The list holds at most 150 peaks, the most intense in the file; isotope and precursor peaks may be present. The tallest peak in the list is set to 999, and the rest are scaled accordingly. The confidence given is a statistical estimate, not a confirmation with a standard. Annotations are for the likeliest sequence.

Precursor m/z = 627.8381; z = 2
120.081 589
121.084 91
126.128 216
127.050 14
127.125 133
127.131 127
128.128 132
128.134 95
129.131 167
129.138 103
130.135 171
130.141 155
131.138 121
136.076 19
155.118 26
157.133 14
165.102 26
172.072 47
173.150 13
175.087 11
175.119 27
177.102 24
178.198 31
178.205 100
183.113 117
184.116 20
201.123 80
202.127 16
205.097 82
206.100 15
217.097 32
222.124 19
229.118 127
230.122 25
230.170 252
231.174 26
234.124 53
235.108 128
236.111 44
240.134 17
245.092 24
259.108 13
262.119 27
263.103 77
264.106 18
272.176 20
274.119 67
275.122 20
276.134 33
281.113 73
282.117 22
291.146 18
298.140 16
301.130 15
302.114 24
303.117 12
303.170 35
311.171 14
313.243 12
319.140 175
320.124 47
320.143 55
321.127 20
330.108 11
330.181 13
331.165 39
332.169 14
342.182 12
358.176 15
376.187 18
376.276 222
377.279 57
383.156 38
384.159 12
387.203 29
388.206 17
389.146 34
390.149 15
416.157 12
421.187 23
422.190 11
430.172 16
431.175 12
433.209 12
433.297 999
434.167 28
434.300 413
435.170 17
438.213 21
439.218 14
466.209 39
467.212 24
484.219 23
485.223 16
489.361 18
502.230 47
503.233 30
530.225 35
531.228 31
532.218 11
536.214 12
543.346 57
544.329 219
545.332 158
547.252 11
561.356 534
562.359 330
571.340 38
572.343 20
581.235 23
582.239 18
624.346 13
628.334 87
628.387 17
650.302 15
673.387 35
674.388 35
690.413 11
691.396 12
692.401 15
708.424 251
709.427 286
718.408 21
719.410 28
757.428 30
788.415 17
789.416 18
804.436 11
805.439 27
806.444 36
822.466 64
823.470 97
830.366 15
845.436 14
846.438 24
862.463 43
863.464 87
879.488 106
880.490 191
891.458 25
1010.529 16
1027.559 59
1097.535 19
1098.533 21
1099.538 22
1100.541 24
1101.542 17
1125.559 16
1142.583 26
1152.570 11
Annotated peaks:
376.28,y1 +K[TMT6plex]
433.30,y2 +G
561.36,y3 +Q
708.42,y4 +F
822.47,y5 +N
879.49,y6 +G
229.12,b2 +LD
376.19,b3 +F
433.21,b4 +G
547.25,b5 +N
543.35,y3-H2O
544.33,y3-NH3
690.41,y4-H2O
691.40,y4-NH3
805.44,y5-NH3
862.46,y6-NH3
358.18,b3-H2O
530.23,b5-NH3
201.12,a2
172.07,int GN
177.10,int FG-CO
205.10,int FG
234.12,int NF-CO
235.11,int DF-CO
262.12,int NF
263.10,int DF
276.13,int FQ
319.14,int FGN
320.12,int DFG
434.17,int DFGN
466.21,int FGNF
120.08,imm(F)
230.17,cleaved tag
126.13,reporter
127.13,reporter
127.13,reporter
128.13,reporter
128.13,reporter
129.13,reporter
129.14,reporter
130.14,reporter
130.14,reporter
131.14,reporter
121.08,imm(F) isotope
202.13,a2 isotope
206.10,int FG isotope
230.12,b2 isotope
231.17,cleaved tag isotope
236.11,int DF-CO isotope
264.11,int DF isotope
320.14,int FGN isotope
321.13,int DFG isotope
377.28,y1 isotope
434.30,y2 isotope
435.17,int DFGN isotope
467.21,int FGNF isotope
545.33,y3-NH3 isotope
562.36,y3 isotope
Proposed peptide: LDFGNFQGK[TMT6plex] (prob. 99%)
Modifications: a TMT 6/10/11-plex tag on K9
Monoisotopic mass: 1253.6607 Da
Matched intensity: 72%
From protein: Gamma-glutamylcyclotransferase (Ggct, Q9D7X8)
Location: 51-59
Measured neutral mass: 1253.662 Da

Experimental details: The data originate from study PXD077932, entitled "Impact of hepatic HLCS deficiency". The sample comes from Mus musculus. Sample details: run type: fraction series; material: liver; genotype: Hlcs floxed; time: 24 h fasted; tmt mix: eGFP-injected control and iCre-injected Hlcs liver knockout; fraction: 2. The proteins underwent trypsin digestion. How were the spectra acquired? On Orbitrap Fusion Lumos, using HCD.